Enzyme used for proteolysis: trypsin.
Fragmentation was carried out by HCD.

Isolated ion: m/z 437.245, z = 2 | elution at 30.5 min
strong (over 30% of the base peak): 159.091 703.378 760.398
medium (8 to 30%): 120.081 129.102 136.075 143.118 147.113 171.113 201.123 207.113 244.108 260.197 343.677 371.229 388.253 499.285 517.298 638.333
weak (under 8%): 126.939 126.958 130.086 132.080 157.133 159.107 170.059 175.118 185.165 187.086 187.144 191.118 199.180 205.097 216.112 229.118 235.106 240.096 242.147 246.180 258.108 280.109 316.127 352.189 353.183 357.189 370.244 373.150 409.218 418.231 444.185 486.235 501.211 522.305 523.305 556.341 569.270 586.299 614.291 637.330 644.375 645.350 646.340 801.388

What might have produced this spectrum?
LGWEQLK
Match confidence: secure, 99%

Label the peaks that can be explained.
147.113 y(1), 260.197 y(2), 388.253 y(3), 517.298 y(4), 703.378 y(5), 352.189 y(5)++, 760.398 y(6), 171.113 b(2), 357.189 b(3), 486.235 b(4), 614.291 b(5), 129.102 y(1)-H2O, 130.086 y(1)-NH3, 370.244 y(3)-H2O, 371.229 y(3)-NH3, 499.285 y(4)-H2O, 343.677 y(5)-NH3++, 143.118 a(2), 586.299 a(5), 216.112 GW-CO internal, 240.096 EQ-H2O internal, 244.108 GW internal, 258.108 EQ internal, 316.127 WE internal, 373.150 GWE internal, 444.185 WEQ internal, 501.211 GWEQ internal, 159.091 immonium W

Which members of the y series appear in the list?
y1, y2, y3, y4, y5 and y6.